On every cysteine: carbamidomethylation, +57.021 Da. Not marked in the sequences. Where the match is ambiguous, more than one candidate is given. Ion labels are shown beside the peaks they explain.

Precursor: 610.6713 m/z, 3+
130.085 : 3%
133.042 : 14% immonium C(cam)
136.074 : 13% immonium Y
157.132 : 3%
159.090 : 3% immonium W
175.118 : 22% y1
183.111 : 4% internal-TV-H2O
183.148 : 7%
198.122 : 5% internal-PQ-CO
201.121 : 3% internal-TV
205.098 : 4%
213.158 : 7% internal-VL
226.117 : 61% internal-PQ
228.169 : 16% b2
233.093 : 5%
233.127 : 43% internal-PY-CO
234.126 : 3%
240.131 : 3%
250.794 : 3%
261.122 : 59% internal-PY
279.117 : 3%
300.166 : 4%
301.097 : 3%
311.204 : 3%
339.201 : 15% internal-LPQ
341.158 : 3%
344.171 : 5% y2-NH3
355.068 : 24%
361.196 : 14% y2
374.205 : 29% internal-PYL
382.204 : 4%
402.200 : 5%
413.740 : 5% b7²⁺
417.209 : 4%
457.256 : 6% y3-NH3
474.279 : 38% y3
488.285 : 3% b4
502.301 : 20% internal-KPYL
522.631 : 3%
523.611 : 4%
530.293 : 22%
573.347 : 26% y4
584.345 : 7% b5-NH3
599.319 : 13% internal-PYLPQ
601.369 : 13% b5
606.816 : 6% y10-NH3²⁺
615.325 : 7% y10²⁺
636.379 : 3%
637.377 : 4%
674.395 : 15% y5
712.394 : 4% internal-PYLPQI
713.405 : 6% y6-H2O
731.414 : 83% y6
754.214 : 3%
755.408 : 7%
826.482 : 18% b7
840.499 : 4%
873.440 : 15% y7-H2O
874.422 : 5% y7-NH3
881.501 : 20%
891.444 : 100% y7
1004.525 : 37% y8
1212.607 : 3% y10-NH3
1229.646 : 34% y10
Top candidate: VKPYLPQICGTVLWR - confident
Modified residues: only the fixed ones
Molecular formula: C86H136N22O20S
Theoretical neutral mass: 1829.0022 Da
Backbone bonds with an ion: 11 of 14
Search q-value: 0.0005
Taxon: Homo sapiens
Precursor neutral mass: 1828.992 Da
Order taken from the database: V1-K2, P3-Y4, P6-Q7

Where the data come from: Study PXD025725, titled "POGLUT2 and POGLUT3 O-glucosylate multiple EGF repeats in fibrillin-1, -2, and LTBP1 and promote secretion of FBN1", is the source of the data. The sample was obtained from Homo sapiens. Experimental condition: strain: HEK293T; material: recombinant protein purified from conditioned medium; genotype: wild type; protein: LTBP1. Protease for the digest: trypsin. Recorded with HCD fragmentation (instrument: Q Exactive).